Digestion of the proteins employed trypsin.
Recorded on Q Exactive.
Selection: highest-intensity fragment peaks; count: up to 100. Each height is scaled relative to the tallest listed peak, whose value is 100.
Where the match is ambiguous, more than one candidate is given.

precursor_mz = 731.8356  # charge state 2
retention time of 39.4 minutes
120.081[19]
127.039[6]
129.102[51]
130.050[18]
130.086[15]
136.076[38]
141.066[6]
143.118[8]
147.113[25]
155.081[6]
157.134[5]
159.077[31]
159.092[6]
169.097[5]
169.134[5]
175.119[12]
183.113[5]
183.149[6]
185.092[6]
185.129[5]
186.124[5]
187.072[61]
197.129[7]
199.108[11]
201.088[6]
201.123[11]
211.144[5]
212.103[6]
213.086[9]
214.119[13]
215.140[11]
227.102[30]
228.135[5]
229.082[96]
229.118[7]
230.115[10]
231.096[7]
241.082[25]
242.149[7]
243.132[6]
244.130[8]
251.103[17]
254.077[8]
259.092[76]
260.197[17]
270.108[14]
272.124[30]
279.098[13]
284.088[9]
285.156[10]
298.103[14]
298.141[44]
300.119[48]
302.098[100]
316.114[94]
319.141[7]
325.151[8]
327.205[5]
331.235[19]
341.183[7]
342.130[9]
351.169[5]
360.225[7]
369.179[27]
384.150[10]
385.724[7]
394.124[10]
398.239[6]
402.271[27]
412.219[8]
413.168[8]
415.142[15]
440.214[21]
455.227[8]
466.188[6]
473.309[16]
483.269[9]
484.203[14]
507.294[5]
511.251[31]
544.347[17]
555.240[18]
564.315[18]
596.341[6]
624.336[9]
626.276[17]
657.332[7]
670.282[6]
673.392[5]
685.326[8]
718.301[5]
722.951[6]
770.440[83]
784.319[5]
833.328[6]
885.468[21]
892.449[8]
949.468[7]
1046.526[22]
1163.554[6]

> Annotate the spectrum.
y1 +K 147.11, y2 +L 260.20, y3 +A 331.24, y4 +A 402.27, y5 +A 473.31, y6 +A 544.35, y7 +E 673.39, y8 +P 770.44, y8++ 385.72, y9 +D 885.47, y11 +DY 1163.55, b2 +[Acetyl]-AD 229.08, b3 +A 300.12, b4 +D 415.14, y1-H2O 129.10, y1-NH3 130.09, a2 201.09, a3 272.12, internal AAA 214.12, internal AAAA 285.16, internal PEA 298.14, internal DAD 302.10, internal AAAL 327.21, internal DPE 342.13, internal PEAA 369.18, internal DYD 394.12, internal DPEA 413.17, internal PEAAA 440.21, internal PEAAAA 511.25, imm. Y 136.08

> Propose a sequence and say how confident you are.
{"[Acetyl]-ADADYDPEAAAALK": "99%"}

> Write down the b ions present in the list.
b2, b3 and b4.